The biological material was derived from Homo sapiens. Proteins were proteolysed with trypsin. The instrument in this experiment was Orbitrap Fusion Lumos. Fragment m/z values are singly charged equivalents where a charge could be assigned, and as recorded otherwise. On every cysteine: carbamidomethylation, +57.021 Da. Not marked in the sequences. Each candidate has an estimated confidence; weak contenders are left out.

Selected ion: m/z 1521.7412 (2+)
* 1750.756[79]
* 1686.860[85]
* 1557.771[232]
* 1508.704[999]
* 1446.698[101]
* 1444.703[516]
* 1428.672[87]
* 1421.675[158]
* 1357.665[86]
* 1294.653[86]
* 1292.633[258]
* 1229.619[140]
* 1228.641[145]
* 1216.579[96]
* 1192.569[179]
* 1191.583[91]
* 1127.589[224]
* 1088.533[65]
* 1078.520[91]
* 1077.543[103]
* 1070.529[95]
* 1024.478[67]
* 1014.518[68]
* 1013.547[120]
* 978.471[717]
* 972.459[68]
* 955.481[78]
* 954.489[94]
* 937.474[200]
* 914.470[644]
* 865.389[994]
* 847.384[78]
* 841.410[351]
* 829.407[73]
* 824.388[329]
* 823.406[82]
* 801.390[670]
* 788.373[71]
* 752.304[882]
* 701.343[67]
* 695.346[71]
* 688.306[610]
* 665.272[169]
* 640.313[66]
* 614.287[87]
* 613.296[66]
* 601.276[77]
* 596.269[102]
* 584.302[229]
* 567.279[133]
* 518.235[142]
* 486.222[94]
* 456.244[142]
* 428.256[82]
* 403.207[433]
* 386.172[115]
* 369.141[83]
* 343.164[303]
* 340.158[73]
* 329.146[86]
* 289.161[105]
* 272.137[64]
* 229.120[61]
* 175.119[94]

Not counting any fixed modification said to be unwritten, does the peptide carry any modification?
Yes, as follows: oxidation on M22.

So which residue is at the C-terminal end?
Arginine, written R.

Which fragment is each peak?
175.119 y1 +R | 289.161 y2 +N | 403.207 y3 +N | 518.235 y4 +D | 665.272 y5 +M(+15.99) | 752.304 y6 +S | 865.389 y7 +L | 978.471 y8 +I | 1077.543 y9 +V | 1191.583 y10 +N | 1292.633 y11 +T | 1508.704 y13 +SE | 1192.569 b10 | 1421.675 b12 +TQ | 272.137 y2-NH3 | 601.276 y5-CH4SO | 688.306 y6-CH4SO | 801.390 y7-CH4SO | 847.384 y7-H2O | 914.470 y8-CH4SO | 1013.547 y9-CH4SO | 1127.589 y10-CH4SO | 1228.641 y11-CH4SO | 1444.703 y13-CH4SO | 329.146 internal QAE | 428.256 internal TNVI

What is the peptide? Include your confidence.
LYQAELSQMQTQISETNVILSM(+15.99)DNNR
Probability: 90%